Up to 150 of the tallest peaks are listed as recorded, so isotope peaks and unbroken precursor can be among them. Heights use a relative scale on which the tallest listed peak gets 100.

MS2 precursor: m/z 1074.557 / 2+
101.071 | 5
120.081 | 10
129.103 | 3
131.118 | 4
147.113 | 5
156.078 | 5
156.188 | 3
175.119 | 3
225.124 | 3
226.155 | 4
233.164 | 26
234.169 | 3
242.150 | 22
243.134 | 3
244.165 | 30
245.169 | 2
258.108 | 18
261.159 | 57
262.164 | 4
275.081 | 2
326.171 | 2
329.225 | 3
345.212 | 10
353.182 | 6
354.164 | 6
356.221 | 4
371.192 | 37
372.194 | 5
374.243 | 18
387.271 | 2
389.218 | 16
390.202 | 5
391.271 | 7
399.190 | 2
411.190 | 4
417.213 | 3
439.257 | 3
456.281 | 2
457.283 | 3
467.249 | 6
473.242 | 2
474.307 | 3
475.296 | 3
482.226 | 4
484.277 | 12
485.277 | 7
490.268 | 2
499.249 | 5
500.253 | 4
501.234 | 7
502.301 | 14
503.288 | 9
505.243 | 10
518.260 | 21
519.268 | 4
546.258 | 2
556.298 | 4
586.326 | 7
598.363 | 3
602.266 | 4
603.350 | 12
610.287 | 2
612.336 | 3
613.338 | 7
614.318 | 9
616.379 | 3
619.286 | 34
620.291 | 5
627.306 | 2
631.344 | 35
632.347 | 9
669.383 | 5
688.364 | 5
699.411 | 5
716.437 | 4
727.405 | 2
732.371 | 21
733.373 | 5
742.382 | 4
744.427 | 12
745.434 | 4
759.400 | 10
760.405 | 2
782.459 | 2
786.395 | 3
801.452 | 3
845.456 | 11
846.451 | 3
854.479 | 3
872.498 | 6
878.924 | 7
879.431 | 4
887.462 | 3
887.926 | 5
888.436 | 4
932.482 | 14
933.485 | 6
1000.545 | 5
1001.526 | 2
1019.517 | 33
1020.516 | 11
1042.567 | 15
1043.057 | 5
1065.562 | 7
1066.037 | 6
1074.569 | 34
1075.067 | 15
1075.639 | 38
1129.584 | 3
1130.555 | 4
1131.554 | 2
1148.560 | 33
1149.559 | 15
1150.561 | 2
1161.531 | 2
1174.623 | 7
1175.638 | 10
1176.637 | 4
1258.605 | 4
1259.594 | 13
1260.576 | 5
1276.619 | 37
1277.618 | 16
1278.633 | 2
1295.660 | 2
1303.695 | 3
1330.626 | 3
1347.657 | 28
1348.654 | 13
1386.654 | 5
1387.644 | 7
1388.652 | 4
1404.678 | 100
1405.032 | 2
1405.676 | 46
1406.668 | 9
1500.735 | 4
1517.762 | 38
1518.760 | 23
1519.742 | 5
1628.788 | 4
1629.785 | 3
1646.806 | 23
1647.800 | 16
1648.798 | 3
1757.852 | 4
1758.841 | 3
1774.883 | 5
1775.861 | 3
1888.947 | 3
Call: IFLQELGAQESSLLNC[Carbamidomethyl]TPK (99%)
Modifications: carbamidomethylation on C16
Monoisotopic mass: 2147.0933 Da
Intensity explained: 75%
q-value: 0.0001
Residues the ladder does not order: I1-F2
Fragment annotation:
101.071 imm(Q)
120.081 imm(F)
129.103 y1-H2O
147.113 y1
225.124 int. EL-H2O
226.155 y2-H2O
233.164 a2
234.169 a2 isotope
242.150 int. LQ
243.134 int. EL
244.165 y2
245.169 y2 isotope
258.108 int. QE
261.159 b2
262.164 b2 isotope
275.081 int. NC[Carbamidomethyl]
345.212 y3
353.182 int. LQE-H2O
371.192 int. LQE
372.194 int. LQE isotope
374.243 b3
389.218 int. FLQ
474.307 a4
484.277 int. LQEL
485.277 int. LQEL isotope
502.301 b4
505.243 y4
518.260 int. FLQE
519.268 int. FLQE isotope
603.350 a5
613.338 b5-H2O
614.318 b5-NH3
619.286 y5
620.291 y5 isotope
631.344 b5
632.347 b5 isotope
716.437 a6
727.405 b6-NH3
732.371 y6
733.373 y6 isotope
744.427 b6
745.434 b6 isotope
801.452 b7
845.456 y7
854.479 b8-H2O
878.924 y16-H2O^2
879.431 y16-H2O^2 isotope
932.482 y8
933.485 y8 isotope
1000.545 b9
1019.517 y9
1020.516 y9 isotope
1066.037 precursor-NH3^2
1129.584 b10
1130.555 y10-H2O
1131.554 y10-H2O isotope
1148.560 y10
1149.559 y10 isotope
1150.561 y10 2nd isotope
1258.605 y11-H2O
1259.594 y11-NH3
1276.619 y11
1277.618 y11 isotope
1330.626 y12-NH3
1347.657 y12
1348.654 y12 isotope
1386.654 y13-H2O
1387.644 y13-NH3
1388.652 y13-NH3 isotope
1404.678 y13
1405.676 y13 isotope
1406.668 y13 2nd isotope
1500.735 y14-NH3
1517.762 y14
1518.760 y14 isotope
1628.788 y15-H2O
1629.785 y15-H2O isotope
1646.806 y15
1647.800 y15 isotope
1648.798 y15 2nd isotope

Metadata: Sample species: Marchantia polymorpha. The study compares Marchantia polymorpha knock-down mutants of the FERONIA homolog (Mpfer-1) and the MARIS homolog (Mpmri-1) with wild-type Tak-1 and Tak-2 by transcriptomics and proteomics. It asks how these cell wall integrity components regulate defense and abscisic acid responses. Experimental condition: run type: fraction series; material: thallus with rhizoids; pooled conditions: Tak-1, Tak-2, Mpfer-1, Mpmri-1; extract: strong cation exchange fractionation; fraction: SCX fraction 7. Proteins were proteolysed with trypsin. How were the spectra acquired? On Q Exactive Plus, using HCD.